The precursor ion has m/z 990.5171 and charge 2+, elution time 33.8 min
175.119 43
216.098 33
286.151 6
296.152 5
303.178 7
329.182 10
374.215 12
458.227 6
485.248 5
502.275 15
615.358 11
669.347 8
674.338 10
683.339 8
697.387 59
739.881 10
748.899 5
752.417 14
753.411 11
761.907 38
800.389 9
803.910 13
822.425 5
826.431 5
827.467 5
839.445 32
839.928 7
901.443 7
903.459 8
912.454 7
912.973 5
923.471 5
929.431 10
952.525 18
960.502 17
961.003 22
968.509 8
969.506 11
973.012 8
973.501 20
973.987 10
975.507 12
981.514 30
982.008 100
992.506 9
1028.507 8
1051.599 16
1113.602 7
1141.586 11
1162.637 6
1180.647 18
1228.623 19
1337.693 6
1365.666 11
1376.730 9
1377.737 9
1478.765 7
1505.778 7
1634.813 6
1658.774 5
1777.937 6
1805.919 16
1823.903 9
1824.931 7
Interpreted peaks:
ion	m/z
y1 +R	175.119
y2 +Q	303.178
y3 +A	374.215
y4 +Q	502.275
y5 +L	615.358
y6 +H	752.417
y7 +S	839.445
y8 +L	952.525
y9 +V	1051.599
y10 +E	1180.647
y12 2+ +GR	697.387
y13 2+ +E	761.907
y14 2+ +E	826.431
b2 +SQ	216.098
b3 +L	329.182
b4 +E	458.227
b7 +EGR	800.389
b8 +E	929.431
b9 +V	1028.507
b10 +L	1141.586
b11 +S	1228.623
b12 +H	1365.666
b12 2+	683.339
b13 +L	1478.765
b13 2+	739.881
b14 2+ +Q	803.910
b16 +AQ	1805.919
b16 2+	903.459
y2-NH3	286.151
y4-NH3	485.248
y7-NH3	822.425
y10-H2O	1162.637
y12-NH3	1376.730
y13-NH3	1505.778
y14-NH3	1634.813
b12-H2O 2+	674.338
a8	901.443
precursor-H2O 2+	981.514
precursor-NH3 2+	982.008
y12-NH3 iso1	1377.737
ID: SQLEEGREVLSHLQAQR (prob. 99%)
Mods: none
Molecular formula: C82H138N28O29
Share of listed intensity explained: 76%
Bonds covered: 14 of 16
Protein: Filensin (BFSP1, Q12934)
Protein positions: 223-239
Taxon: Homo sapiens
Residues whose order the peaks leave open: S1-Q2, G6-R7

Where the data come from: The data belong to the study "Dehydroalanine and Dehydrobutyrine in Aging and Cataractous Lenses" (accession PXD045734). The sample material stems from Homo sapiens. Conditions of this sample: material: lens fiber cells; extract: urea-soluble fraction. Cleaved with trypsin. Instrument used: Q Exactive. Fragmentation used: HCD.